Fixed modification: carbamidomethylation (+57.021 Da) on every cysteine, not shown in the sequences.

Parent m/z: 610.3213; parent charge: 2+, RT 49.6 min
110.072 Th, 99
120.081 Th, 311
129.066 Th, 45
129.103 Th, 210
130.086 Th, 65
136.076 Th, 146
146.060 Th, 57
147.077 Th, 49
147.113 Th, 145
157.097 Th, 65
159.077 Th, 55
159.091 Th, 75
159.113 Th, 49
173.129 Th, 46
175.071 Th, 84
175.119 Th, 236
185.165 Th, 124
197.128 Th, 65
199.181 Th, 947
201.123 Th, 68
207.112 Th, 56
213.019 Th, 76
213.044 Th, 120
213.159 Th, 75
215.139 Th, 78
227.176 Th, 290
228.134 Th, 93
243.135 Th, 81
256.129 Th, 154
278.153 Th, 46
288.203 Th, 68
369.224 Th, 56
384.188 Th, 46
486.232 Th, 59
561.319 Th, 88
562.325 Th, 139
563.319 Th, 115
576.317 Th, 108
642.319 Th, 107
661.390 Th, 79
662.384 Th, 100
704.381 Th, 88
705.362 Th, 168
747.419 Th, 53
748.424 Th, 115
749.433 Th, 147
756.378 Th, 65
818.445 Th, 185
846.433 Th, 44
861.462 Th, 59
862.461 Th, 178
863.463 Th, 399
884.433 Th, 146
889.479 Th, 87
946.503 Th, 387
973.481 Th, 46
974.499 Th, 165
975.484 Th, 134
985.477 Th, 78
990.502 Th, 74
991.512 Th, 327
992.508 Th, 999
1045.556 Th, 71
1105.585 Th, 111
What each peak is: y1 147.113; y2 278.153; y5 576.317; y6 705.362; y7 818.445; y8 889.479; y9 946.503; b2 175.071; y1-H2O 129.103; y1-NH3 130.086; b3-H2O 256.129; b5-H2O 384.188; a2 147.077
Rank 1: SSVGALEGQLMK, near certain
Formula: C51H90N14O18S; Explained intensity: 19%; Bond coverage: 8 of 11; Termini: one end was not made by the enzyme; Order not shown by the fragments: G8-L10

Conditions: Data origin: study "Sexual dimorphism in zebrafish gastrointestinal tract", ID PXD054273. The material is from Danio rerio. The digesting enzyme was trypsin. MS/MS on Q Exactive HF, fragmentation by HCD.